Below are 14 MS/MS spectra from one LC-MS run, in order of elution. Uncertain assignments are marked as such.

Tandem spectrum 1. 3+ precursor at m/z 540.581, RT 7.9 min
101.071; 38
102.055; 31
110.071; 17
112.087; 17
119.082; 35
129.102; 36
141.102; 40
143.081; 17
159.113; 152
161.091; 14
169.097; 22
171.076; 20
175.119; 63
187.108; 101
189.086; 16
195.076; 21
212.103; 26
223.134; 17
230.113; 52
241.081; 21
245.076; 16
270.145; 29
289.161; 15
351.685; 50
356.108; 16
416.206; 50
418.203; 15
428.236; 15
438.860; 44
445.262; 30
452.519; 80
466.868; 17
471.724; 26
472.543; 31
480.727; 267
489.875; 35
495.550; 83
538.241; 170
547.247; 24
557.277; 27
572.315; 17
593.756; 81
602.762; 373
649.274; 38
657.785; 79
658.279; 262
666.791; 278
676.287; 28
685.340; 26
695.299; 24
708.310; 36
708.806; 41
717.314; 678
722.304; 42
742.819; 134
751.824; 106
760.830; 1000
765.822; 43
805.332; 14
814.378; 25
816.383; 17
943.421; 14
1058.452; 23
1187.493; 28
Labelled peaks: -
First choice: unidentified

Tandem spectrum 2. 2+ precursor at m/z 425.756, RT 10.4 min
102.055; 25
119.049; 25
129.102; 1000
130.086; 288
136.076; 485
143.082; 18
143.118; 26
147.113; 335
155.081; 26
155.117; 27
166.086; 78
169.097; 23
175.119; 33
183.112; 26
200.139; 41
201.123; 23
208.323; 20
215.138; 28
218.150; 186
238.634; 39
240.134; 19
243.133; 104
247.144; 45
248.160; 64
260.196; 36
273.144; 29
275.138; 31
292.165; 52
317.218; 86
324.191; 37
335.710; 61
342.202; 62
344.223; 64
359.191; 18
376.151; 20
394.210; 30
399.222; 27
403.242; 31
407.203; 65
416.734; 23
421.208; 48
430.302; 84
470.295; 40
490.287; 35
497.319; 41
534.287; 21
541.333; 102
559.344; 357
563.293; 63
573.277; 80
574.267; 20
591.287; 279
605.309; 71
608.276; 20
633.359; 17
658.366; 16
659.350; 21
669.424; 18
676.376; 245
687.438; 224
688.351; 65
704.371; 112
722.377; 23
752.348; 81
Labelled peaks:
m/z 147.11: y(1) +K
m/z 218.15: y(2) +A
m/z 317.22: y(3) +V
m/z 430.30: y(4) +L
m/z 559.34: y(5) +E
m/z 687.44: y(6) +K
m/z 344.22: y(6)++
m/z 292.17: b(2) +YK
m/z 421.21: b(3) +E
m/z 534.29: b(4) +L
m/z 633.36: b(5) +V
m/z 129.10: y(1)-H2O
m/z 130.09: y(1)-NH3
m/z 200.14: y(2)-H2O
m/z 201.12: y(2)-NH3
m/z 541.33: y(5)-H2O
m/z 669.42: y(6)-H2O
m/z 335.71: y(6)-NH3++
m/z 275.14: b(2)-NH3
m/z 215.14: internal EL-CO
m/z 243.13: internal EL
m/z 324.19: internal ELV-H2O
m/z 342.20: internal ELV
m/z 470.30: internal KELV
m/z 102.06: imm E
m/z 136.08: imm Y
First choice: YKELVAK (99%)
PTMs: none
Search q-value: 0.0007
Source protein: Histamine N-methyltransferase (HNMT, P50135)

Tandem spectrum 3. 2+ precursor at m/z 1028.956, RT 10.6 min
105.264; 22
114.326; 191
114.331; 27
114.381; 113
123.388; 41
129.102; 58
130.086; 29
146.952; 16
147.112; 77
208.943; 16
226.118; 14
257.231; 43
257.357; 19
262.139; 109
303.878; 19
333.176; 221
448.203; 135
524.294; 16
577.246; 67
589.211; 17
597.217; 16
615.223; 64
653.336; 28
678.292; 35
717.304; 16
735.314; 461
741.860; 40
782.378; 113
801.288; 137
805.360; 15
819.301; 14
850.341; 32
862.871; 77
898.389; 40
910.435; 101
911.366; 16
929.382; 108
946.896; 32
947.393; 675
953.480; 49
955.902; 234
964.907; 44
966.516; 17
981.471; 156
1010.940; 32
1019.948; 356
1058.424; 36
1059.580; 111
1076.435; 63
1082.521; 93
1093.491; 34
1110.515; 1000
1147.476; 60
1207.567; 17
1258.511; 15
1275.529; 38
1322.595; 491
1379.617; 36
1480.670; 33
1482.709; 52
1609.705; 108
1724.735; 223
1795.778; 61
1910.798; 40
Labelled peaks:
m/z 147.11: y(1) +K
m/z 262.14: y(2) +D
m/z 333.18: y(3) +A
m/z 448.20: y(4) +D
m/z 577.25: y(5) +E
m/z 678.29: y(6) +T
m/z 735.31: y(7) +G
m/z 850.34: y(8) +D
m/z 947.39: y(9) +P
m/z 1076.44: y(10) +E
m/z 1147.48: y(11) +A
m/z 1275.53: y(12) +Q
m/z 524.29: b(4)
m/z 653.34: b(5) +E
m/z 782.38: b(6) +E
m/z 910.44: b(7) +Q
m/z 981.47: b(8) +A
m/z 1110.52: b(9) +E
m/z 1207.57: b(10) +P
m/z 1322.60: b(11) +D
m/z 1379.62: b(12) +G
m/z 1480.67: b(13) +T
m/z 1609.71: b(14) +E
m/z 805.36: b(14)++
m/z 1724.74: b(15) +D
m/z 862.87: b(15)++
m/z 1795.78: b(16) +A
m/z 898.39: b(16)++
m/z 1910.80: b(17) +D
m/z 955.90: b(17)++
m/z 129.10: y(1)-H2O
m/z 130.09: y(1)-NH3
m/z 717.30: y(7)-H2O
m/z 929.38: y(9)-H2O
m/z 1058.42: y(10)-H2O
m/z 1258.51: y(12)-NH3
m/z 1093.49: b(9)-NH3
m/z 946.90: b(17)-H2O++
m/z 953.48: a(8)
m/z 1082.52: a(9)
m/z 1019.95: precursor-H2O++
m/z 615.22: internal PDGTED
First choice: [-17.0265]-QKQREEQAEPDGTEDADK (99%)
PTMs: cyclisation to pyroglutamate on the N-terminus
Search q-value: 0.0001
Source protein: Myosin-6 (MYH6, P13533)

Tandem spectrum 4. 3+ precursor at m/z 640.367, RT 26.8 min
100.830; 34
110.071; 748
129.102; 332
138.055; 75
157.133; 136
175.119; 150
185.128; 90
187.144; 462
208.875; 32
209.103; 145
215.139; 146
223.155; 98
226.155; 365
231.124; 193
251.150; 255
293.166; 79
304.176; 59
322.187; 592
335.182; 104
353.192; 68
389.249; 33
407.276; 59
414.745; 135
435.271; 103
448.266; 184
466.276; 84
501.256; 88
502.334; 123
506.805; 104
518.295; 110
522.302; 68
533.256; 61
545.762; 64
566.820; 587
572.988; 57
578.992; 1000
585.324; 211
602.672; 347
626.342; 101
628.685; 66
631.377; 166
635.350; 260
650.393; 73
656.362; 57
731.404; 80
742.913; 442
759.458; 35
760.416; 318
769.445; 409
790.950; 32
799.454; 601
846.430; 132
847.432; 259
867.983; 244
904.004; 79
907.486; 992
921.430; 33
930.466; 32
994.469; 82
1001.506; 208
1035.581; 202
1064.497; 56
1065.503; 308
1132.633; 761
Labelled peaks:
m/z 175.12: y(1) +R
m/z 389.25: y(3) +LT
m/z 502.33: y(4) +I
m/z 631.38: y(5) +E
m/z 760.42: y(6) +E
m/z 907.49: y(7) +F
m/z 1035.58: y(8) +K
m/z 518.30: y(8)++
m/z 1132.63: y(9) +P
m/z 566.82: y(9)++
m/z 635.35: y(10)++ +H
m/z 742.91: y(12)++ +SK
m/z 799.45: y(13)++ +L
m/z 867.98: y(14)++ +H
m/z 578.99: y(14)+++
m/z 602.67: y(15)+++ +A
m/z 185.13: b(2) +LA
m/z 322.19: b(3) +H
m/z 435.27: b(4) +L
m/z 522.30: b(5) +S
m/z 650.39: b(6) +K
m/z 506.81: b(9)++ +HPK
m/z 626.34: y(10)-H2O++
m/z 304.18: b(3)-H2O
m/z 769.45: b(7)-H2O
m/z 157.13: a(2)
m/z 407.28: a(4)
m/z 187.14: internal LT-CO
m/z 209.10: internal AH
m/z 215.14: internal LT
m/z 223.16: internal HL-CO
m/z 226.16: internal PK
m/z 251.15: internal HL
m/z 335.18: internal SKH-H2O
m/z 353.19: internal SKH
m/z 466.28: internal HLSK
m/z 110.07: imm H
First choice: LAHLSKHPKFEEILTR (99%)
PTMs: none
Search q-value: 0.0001
Source protein: Creatine kinase M-type (CKM, P06732)

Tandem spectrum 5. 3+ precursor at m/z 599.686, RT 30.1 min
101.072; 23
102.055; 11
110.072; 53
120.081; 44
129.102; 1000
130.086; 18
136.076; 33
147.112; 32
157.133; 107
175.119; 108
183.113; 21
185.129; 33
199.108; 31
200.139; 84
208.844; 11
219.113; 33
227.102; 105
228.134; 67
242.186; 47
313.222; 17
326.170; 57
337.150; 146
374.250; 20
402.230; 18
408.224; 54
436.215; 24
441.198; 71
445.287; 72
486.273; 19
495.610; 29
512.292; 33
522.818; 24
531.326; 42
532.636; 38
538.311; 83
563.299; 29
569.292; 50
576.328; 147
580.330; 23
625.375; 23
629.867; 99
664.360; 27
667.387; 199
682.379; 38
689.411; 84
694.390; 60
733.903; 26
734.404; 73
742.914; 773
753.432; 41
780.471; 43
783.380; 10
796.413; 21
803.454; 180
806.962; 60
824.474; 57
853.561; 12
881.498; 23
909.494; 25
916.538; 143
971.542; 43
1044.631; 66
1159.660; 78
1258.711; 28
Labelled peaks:
m/z 175.12: y(1) +R
m/z 374.25: y(3) +AK
m/z 445.29: y(4) +A
m/z 576.33: y(5) +M
m/z 689.41: y(6) +I
m/z 803.45: y(7) +N
m/z 402.23: y(7)++
m/z 916.54: y(8) +L
m/z 1044.63: y(9) +K
m/z 522.82: y(9)++
m/z 1159.66: y(10) +D
m/z 580.33: y(10)++
m/z 629.87: y(11)++ +V
m/z 694.39: y(12)++ +E
m/z 742.91: y(13)++ +P
m/z 495.61: y(13)+++
m/z 806.96: y(14)++ +K
m/z 538.31: y(14)+++
m/z 185.13: b(2) +AL
m/z 313.22: b(3) +K
m/z 733.90: y(13)-H2O++
m/z 734.40: y(13)-NH3++
m/z 157.13: a(2)
m/z 199.11: internal PE-CO
m/z 200.14: internal AK
m/z 227.10: internal PE
m/z 228.13: internal LN
m/z 242.19: internal LK
m/z 326.17: internal PEV
m/z 441.20: internal PEVD
m/z 569.29: internal PEVDK
m/z 682.38: internal PEVDKL
m/z 102.06: imm E
First choice: ALKPEVDKLNIMAAKR (99%)
PTMs: none
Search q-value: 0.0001
Source protein: Catenin alpha-1 (CTNNA1, P35221)

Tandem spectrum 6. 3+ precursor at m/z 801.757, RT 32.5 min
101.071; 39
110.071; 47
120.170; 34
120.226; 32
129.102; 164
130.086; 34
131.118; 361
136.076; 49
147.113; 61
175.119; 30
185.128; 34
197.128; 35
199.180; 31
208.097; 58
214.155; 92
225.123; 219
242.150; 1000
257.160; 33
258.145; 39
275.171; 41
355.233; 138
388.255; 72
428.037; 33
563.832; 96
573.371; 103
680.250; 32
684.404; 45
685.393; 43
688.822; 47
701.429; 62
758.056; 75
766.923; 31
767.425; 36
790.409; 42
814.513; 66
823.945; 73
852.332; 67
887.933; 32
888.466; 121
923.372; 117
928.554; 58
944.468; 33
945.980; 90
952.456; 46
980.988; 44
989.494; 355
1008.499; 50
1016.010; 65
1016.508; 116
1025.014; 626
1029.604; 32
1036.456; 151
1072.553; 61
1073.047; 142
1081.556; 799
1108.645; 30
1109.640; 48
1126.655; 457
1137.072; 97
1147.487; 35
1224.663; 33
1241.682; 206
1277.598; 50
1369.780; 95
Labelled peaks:
m/z 147.11: y(1) +K
m/z 275.17: y(2) +Q
m/z 388.26: y(3) +L
m/z 573.37: y(5) +GK
m/z 701.43: y(6) +Q
m/z 814.51: y(7) +L
m/z 928.55: y(8) +N
m/z 1029.60: y(9) +T
m/z 1126.66: y(10) +P
m/z 563.83: y(10)++
m/z 1241.68: y(11) +D
m/z 1369.78: y(12) +K
m/z 685.39: y(12)++
m/z 766.92: y(13)++ +Y
m/z 823.95: y(14)++ +N
m/z 888.47: y(15)++ +E
m/z 945.98: y(16)++ +D
m/z 989.49: y(17)++ +S
m/z 1025.01: y(18)++ +A
m/z 1081.56: y(19)++ +I
m/z 242.15: b(2) +LQ
m/z 355.23: b(3) +I
m/z 1277.60: b(11)
m/z 1008.50: b(18)++
m/z 129.10: y(1)-H2O
m/z 130.09: y(1)-NH3
m/z 257.16: y(2)-H2O
m/z 258.15: y(2)-NH3
m/z 684.40: y(6)-NH3
m/z 1108.65: y(10)-H2O
m/z 1224.66: y(11)-NH3
m/z 980.99: y(17)-NH3++
m/z 1016.01: y(18)-H2O++
m/z 1016.51: y(18)-NH3++
m/z 1072.55: y(19)-H2O++
m/z 1073.05: y(19)-NH3++
m/z 1137.07: y(20)-NH3++
m/z 225.12: b(2)-NH3
m/z 214.16: a(2)
m/z 185.13: internal IA
m/z 101.07: imm Q
m/z 136.08: imm Y
m/z 767.43: y(13)++ isotope
First choice: LQIASDENYKDPTNLQGKLQK (99%)
PTMs: none
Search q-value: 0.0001
Source protein: Spectrin alpha chain, non-erythrocytic 1 (SPTAN1, Q13813)

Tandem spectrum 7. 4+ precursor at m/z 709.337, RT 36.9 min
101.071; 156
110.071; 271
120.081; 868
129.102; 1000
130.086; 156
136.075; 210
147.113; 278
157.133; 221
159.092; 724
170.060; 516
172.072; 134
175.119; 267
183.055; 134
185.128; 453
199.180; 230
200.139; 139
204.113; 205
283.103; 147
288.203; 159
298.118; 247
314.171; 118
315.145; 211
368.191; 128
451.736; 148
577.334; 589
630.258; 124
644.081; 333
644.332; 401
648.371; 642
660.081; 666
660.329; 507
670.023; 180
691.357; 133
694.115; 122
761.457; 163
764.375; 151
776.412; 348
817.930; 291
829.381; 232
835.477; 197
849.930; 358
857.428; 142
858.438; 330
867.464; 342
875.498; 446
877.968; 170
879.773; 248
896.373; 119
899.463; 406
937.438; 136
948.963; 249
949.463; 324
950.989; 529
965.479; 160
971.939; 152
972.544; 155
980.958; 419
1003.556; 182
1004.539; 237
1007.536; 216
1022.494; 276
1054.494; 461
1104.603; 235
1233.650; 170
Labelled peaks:
m/z 147.11: y(1) +K
m/z 764.38: y(12)++
m/z 857.43: y(14)++ +SV
m/z 937.44: y(15)++ +C[+57.0215]
m/z 980.96: y(16)++ +S
m/z 1054.49: y(17)++ +F
m/z 315.15: b(2) +WQ
m/z 896.37: b(15)++
m/z 129.10: y(1)-H2O
m/z 130.09: y(1)-NH3
m/z 776.41: y(6)-NH3
m/z 948.96: y(16)-CH4SO++
m/z 1022.49: y(17)-CH4SO++
m/z 298.12: b(2)-NH3
m/z 314.17: internal EAL
m/z 101.07: imm Q
m/z 110.07: imm H
m/z 120.08: imm F
m/z 159.09: imm W
m/z 949.46: y(16)-CH4SO++ isotope
First choice: WQQGNIFSC[+57.0215]SVM[+15.9949]HEALHNRFTQK (90%)
PTMs: carbamidomethylation on C9 and oxidation on M12
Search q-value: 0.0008
Source protein: Immunoglobulin heavy constant gamma 3 (IGHG3, P01860)

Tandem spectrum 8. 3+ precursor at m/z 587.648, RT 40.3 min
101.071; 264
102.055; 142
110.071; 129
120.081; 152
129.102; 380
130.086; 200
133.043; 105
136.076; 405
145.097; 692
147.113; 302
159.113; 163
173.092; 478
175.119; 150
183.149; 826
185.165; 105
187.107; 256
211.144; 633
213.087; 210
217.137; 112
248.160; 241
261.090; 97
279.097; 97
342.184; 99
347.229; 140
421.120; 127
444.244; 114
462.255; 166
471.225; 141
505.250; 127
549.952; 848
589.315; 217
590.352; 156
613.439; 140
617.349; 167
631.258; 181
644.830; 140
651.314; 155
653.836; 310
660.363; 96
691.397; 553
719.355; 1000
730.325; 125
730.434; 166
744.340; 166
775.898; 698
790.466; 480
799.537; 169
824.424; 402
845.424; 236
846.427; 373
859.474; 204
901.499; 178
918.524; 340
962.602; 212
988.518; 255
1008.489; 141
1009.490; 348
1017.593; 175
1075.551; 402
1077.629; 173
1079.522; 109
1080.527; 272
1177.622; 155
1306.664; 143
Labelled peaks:
m/z 147.11: y(1) +K
m/z 248.16: y(2) +T
m/z 347.23: y(3) +V
m/z 462.26: y(4) +D
m/z 590.35: y(5) +K
m/z 691.40: y(6) +T
m/z 790.47: y(7) +V
m/z 918.52: y(8) +Q
m/z 1017.59: y(9) +V
m/z 1177.62: y(10) +C[+57.0215]
m/z 589.32: y(10)++
m/z 1306.66: y(11) +E
m/z 653.84: y(11)++
m/z 719.36: y(12)++ +M
m/z 775.90: y(13)++ +L
m/z 824.42: y(14)++ +P
m/z 549.95: y(14)+++
m/z 211.14: b(2) +LP
m/z 744.34: b(6)
m/z 129.10: y(1)-H2O
m/z 130.09: y(1)-NH3
m/z 444.24: y(4)-H2O
m/z 901.50: y(8)-NH3
m/z 644.83: y(11)-H2O++
m/z 183.15: a(2)
m/z 261.09: internal ME
m/z 342.18: internal PLM
m/z 421.12: internal MEC[+57.0215]
m/z 471.23: internal PLME
m/z 631.26: internal PLMEC[+57.0215]
m/z 730.33: internal PLMEC[+57.0215]V
m/z 101.07: imm Q
m/z 102.06: imm E
m/z 133.04: imm C(cam)
First choice: LPLMEC[+57.0215]VQVTKDVTK (99%)
PTMs: carbamidomethylation on C6
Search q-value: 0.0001
Source protein: ATP-dependent 6-phosphofructokinase, muscle type (PFKM, P08237)

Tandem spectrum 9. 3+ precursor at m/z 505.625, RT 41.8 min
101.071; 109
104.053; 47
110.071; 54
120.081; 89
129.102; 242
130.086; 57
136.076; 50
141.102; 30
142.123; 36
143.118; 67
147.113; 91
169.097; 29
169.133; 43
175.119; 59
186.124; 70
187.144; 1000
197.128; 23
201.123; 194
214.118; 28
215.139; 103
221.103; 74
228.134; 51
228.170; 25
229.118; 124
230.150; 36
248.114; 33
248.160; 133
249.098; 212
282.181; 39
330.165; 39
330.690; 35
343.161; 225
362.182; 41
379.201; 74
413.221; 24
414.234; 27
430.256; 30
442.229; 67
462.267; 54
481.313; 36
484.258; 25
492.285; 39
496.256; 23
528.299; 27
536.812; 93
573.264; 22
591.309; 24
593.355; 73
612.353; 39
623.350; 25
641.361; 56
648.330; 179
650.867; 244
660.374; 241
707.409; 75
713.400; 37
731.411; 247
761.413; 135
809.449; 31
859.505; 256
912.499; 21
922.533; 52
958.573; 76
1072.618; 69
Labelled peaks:
m/z 147.11: y(1) +K
m/z 248.16: y(2) +T
m/z 379.20: y(3) +M
m/z 492.29: y(4) +L
m/z 660.37: y(6) +PA
m/z 330.69: y(6)++
m/z 731.41: y(7) +A
m/z 859.51: y(8) +K
m/z 430.26: y(8)++
m/z 958.57: y(9) +V
m/z 1072.62: y(10) +N
m/z 536.81: y(10)++
m/z 593.36: y(11)++ +I
m/z 650.87: y(12)++ +D
m/z 707.41: y(13)++ +L
m/z 215.14: b(2) +TL
m/z 330.17: b(3) +D
m/z 129.10: y(1)-H2O
m/z 130.09: y(1)-NH3
m/z 230.15: y(2)-H2O
m/z 713.40: y(7)-H2O
m/z 528.30: y(10)-NH3++
m/z 197.13: b(2)-H2O
m/z 187.14: a(2)
m/z 141.10: internal AP-CO
m/z 169.10: internal AP
m/z 186.12: internal NV-CO
m/z 201.12: internal LD-CO
m/z 214.12: internal NV
m/z 228.13: internal IN
m/z 228.17: internal VK
m/z 229.12: internal LD
m/z 282.18: internal PAL
m/z 343.16: internal DIN
m/z 413.22: internal PALM
m/z 442.23: internal DINV
m/z 104.05: imm M
First choice: TLDINVKAPALMTK (99%)
PTMs: none
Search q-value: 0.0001

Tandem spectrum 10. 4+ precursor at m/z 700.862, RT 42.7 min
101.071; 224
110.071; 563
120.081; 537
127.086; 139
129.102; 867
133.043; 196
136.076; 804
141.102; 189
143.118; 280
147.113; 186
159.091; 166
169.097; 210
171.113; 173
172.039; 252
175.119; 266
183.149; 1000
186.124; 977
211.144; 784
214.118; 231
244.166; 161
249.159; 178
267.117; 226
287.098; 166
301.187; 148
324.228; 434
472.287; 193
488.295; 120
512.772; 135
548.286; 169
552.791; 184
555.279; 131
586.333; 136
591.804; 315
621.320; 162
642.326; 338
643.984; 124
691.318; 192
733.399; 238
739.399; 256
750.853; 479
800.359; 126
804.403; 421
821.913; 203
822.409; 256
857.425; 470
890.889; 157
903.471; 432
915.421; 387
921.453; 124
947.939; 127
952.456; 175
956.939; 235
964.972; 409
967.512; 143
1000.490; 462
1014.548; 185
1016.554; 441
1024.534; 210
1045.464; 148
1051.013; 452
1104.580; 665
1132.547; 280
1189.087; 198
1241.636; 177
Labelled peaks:
m/z 175.12: y(1) +R
m/z 488.30: y(4) +KAN
m/z 1104.58: y(10)
m/z 552.79: y(10)++
m/z 1241.64: y(11) +H
m/z 621.32: y(11)++
m/z 821.91: y(14)++ +C[+57.0215]LQ
m/z 857.43: y(15)++ +A
m/z 921.45: y(16)++ +Q
m/z 964.97: y(17)++ +S
m/z 1000.49: y(18)++ +A
m/z 1051.01: y(19)++ +T
m/z 1132.55: y(20)++ +Y
m/z 1189.09: y(21)++ +L
m/z 214.12: b(2) +NV
m/z 186.12: a(2)
m/z 324.23: internal PIL
m/z 101.07: imm Q
m/z 110.07: imm H
m/z 133.04: imm C(cam)
m/z 136.08: imm Y
m/z 822.41: y(14)++ isotope
First choice: NVPILYTASQAC[+57.0215]LQHPDVAAYKANR (99%)
PTMs: carbamidomethylation on C12
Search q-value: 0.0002
Source protein: Catenin alpha-1 (CTNNA1, P35221)

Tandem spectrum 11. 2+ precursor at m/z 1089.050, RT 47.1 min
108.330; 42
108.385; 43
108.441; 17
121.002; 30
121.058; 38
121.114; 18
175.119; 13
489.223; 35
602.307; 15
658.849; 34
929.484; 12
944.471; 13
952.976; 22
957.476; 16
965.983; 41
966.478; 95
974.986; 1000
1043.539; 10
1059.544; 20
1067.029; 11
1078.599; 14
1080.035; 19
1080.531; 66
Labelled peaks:
m/z 175.12: y(1) +R
m/z 489.22: y(4) +PC[+57.0215]G
m/z 602.31: y(5) +I
m/z 1059.54: y(9)
m/z 658.85: y(11)++ +KE
m/z 974.99: y(17)++
m/z 965.98: y(17)-H2O++
m/z 966.48: y(17)-NH3++
m/z 1080.04: precursor-H2O++
m/z 1080.53: precursor-NH3++
First choice: LDPTGTFEKEMIGRIPC[+57.0215]GR (90%)
PTMs: carbamidomethylation on C17
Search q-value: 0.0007
Source protein: 2,4-dienoyl-CoA reductase [(3E)-enoyl-CoA-producing], mitochondrial (DECR1, Q16698)

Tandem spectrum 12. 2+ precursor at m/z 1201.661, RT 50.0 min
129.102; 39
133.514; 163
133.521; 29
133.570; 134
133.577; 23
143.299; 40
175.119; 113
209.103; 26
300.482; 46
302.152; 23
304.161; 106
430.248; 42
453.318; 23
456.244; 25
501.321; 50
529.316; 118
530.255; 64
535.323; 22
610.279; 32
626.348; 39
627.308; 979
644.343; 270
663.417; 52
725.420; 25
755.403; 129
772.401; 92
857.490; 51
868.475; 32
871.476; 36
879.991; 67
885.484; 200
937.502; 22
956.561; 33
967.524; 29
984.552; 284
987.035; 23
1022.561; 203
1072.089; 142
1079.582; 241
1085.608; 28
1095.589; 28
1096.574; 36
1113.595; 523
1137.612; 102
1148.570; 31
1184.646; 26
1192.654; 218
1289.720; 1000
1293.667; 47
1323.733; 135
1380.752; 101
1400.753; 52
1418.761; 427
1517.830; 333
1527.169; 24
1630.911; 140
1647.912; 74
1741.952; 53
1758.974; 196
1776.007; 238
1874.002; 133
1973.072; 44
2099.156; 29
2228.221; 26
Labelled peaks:
m/z 175.12: y(1) +R
m/z 304.16: y(2) +E
m/z 530.26: y(4) +PE
m/z 627.31: y(5) +P
m/z 755.40: y(6) +K
m/z 1022.56: y(9) +PGL
m/z 1079.58: y(10) +G
m/z 1289.72: y(12) +PL
m/z 1418.76: y(13) +E
m/z 1517.83: y(14) +V
m/z 1630.91: y(15) +L
m/z 1758.97: y(16) +Q
m/z 879.99: y(16)++
m/z 1874.00: y(17) +D
m/z 937.50: y(17)++
m/z 1973.07: y(18) +V
m/z 987.04: y(18)++
m/z 1072.09: y(20)++ +GL
m/z 1137.61: y(21)++ +M
m/z 430.25: b(4)
m/z 529.32: b(5) +V
m/z 644.34: b(6) +D
m/z 772.40: b(7) +Q
m/z 885.48: b(8) +L
m/z 984.55: b(9) +V
m/z 1113.60: b(10) +E
m/z 1323.73: b(12) +PL
m/z 1380.75: b(13) +G
m/z 1647.91: b(16) +PGL
m/z 1776.01: b(17) +K
m/z 2099.16: b(20) +PPE
m/z 610.28: y(5)-NH3
m/z 1400.75: y(13)-H2O
m/z 1741.95: y(16)-NH3
m/z 871.48: y(16)-NH3++
m/z 967.52: b(9)-NH3
m/z 1095.59: b(10)-H2O
m/z 1096.57: b(10)-NH3
m/z 501.32: a(5)
m/z 857.49: a(8)
m/z 956.56: a(9)
m/z 1085.61: a(10)
m/z 302.15: internal MGL
m/z 456.24: internal LVDQ
m/z 535.32: internal PLGPGL
First choice: KMGLVDQLVEPLGPGLKPPEER (99%)
PTMs: none
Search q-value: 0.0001
Source protein: Trifunctional enzyme subunit alpha, mitochondrial (HADHA, P40939)

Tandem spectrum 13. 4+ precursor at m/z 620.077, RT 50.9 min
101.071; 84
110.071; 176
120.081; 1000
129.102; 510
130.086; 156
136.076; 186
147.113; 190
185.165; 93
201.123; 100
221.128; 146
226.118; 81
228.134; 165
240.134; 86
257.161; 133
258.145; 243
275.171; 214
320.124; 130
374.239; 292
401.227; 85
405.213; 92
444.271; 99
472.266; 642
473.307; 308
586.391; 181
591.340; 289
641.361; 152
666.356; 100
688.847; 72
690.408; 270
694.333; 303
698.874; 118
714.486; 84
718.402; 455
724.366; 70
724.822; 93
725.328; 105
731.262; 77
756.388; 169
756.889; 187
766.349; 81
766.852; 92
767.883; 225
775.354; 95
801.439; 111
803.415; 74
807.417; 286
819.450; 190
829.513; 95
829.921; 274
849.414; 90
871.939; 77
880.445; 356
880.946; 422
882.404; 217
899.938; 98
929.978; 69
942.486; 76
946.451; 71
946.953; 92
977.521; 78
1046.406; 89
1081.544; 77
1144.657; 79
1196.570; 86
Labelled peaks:
m/z 688.85: y(11)++
m/z 724.37: y(12)++ +A
m/z 767.88: y(13)++ +S
m/z 849.41: y(14)++ +Y
m/z 899.94: y(15)++ +T
m/z 228.13: b(2) +IN
m/z 101.07: imm Q
m/z 120.08: imm F
m/z 136.08: imm Y
First choice: INLPIQTYSALNFRETSPEQR (90%)
PTMs: none
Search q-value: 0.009
Source protein: Desmin (DES, P17661)
Probably mixed in: FDGILGMAYPR, charge 2, m/z 620.31; its peaks: b(3) 320.12, y(6) 694.33, y(7) 807.42, y(9) 977.52

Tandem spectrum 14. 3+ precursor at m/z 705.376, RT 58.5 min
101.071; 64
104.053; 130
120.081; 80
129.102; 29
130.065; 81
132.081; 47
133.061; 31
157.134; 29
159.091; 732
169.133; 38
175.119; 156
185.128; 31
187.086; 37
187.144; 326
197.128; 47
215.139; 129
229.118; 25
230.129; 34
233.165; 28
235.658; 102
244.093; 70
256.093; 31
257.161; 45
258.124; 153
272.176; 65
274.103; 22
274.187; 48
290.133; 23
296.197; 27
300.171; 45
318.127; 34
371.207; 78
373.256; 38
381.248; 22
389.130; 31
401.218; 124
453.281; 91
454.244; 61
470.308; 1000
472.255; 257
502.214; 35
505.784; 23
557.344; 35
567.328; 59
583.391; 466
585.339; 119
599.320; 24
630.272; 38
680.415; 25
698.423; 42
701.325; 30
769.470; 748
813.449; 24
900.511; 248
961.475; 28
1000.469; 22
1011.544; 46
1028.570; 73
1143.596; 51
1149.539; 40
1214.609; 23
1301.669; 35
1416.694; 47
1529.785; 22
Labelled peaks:
m/z 175.12: y(1) +R
m/z 274.19: y(2) +V
m/z 373.26: y(3) +V
m/z 470.31: y(4) +P
m/z 235.66: y(4)++
m/z 583.39: y(5) +L
m/z 769.47: y(6) +W
m/z 900.51: y(7) +M
m/z 1028.57: y(8) +Q
m/z 1143.60: y(9) +D
m/z 1301.67: y(11) +GT
m/z 1416.69: y(12) +D
m/z 1529.79: y(13) +L
m/z 215.14: b(2) +TL
m/z 401.22: b(3) +W
m/z 472.26: b(4) +A
m/z 585.34: b(5) +I
m/z 698.42: b(6) +L
m/z 813.45: b(7) +D
m/z 1214.61: b(11)
m/z 257.16: y(2)-NH3
m/z 453.28: y(4)-NH3
m/z 1011.54: y(8)-NH3
m/z 197.13: b(2)-H2O
m/z 454.24: b(4)-H2O
m/z 567.33: b(5)-H2O
m/z 680.42: b(6)-H2O
m/z 187.14: a(2)
m/z 557.34: a(5)
m/z 157.13: internal AI-CO
m/z 185.13: internal AI
m/z 229.12: internal LD
m/z 230.13: internal WA-CO
m/z 244.09: internal DQ
m/z 256.09: internal DGT-H2O
m/z 258.12: internal WA
m/z 272.18: internal LW-CO
m/z 274.10: internal DGT
m/z 290.13: internal MW-CO
m/z 296.20: internal PVV
m/z 300.17: internal LW
m/z 318.13: internal MW
m/z 371.21: internal LWA
m/z 389.13: internal DGTD
m/z 101.07: imm Q
m/z 104.05: imm M
m/z 159.09: imm W
First choice: TLWAILDGTDQMWLPVVR (99%)
PTMs: none
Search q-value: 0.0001
Source protein: Phosphoglycerate mutase 2 (PGAM2, P15259)

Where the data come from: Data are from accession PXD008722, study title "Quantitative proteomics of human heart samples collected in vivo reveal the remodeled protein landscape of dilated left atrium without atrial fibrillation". Species of origin: Homo sapiens. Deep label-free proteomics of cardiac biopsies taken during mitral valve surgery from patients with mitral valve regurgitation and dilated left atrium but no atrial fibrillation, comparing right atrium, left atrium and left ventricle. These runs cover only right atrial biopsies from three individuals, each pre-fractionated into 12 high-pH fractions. Sample details: material: right atrium biopsy; clinical group: mitral valve regurgitation; fraction: 5. For digestion, trypsin was used. Fragmentation by HCD; spectra measured on Q Exactive.